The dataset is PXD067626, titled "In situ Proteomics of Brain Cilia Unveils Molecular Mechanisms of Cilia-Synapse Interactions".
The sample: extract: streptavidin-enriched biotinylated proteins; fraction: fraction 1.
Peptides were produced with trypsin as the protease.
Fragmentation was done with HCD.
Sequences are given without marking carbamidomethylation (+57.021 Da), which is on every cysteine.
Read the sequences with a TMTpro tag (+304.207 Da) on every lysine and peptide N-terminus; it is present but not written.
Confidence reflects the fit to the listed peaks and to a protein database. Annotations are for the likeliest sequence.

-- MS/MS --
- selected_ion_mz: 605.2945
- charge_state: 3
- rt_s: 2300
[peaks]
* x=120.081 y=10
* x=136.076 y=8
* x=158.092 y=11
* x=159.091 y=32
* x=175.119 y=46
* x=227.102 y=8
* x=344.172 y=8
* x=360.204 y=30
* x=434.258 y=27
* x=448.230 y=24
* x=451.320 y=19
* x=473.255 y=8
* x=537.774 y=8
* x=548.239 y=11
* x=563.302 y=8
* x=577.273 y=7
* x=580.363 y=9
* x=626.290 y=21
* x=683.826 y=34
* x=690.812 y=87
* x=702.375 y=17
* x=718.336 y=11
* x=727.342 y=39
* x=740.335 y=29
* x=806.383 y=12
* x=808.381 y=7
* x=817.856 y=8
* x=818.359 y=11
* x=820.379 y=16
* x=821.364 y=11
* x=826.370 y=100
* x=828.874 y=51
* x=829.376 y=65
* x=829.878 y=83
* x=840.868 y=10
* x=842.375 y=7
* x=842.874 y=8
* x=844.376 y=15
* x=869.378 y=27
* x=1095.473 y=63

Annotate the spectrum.
imm. Y (136.08) | y1-17 (158.09) | imm. W (159.09) | y1 (175.12) | int PE (227.10) | y2-17 (344.17) | b3^2 (360.20) | b1 (434.26) | y3 (448.23) | b5^2 (473.26) | b6^2 (537.77) | y8^2 (548.24) | b2 (563.30) | y4 (577.27) | y9^2 (626.29) | b8^2 (683.83) | y10^2 (690.81) | b3-17 (702.38) | b9-18^2 (718.34) | b9^2 (727.34) | y5 (740.34) | b10^2 (820.38) | y6 (869.38) | y8 (1095.47)

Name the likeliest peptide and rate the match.
1. EERPEEYESWR, very strong, 99%

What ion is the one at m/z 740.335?
The peak at m/z 740.335 comes from y5, that is, the last 5 residues (YESWR), charge 1+.

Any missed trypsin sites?
Zero missed sites.

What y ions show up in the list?
y1, y3, y4, y5, y6, y8, y9 and y10.

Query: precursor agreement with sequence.
Since the calculated m/z is 605.2941, the error works out to +0.7 ppm.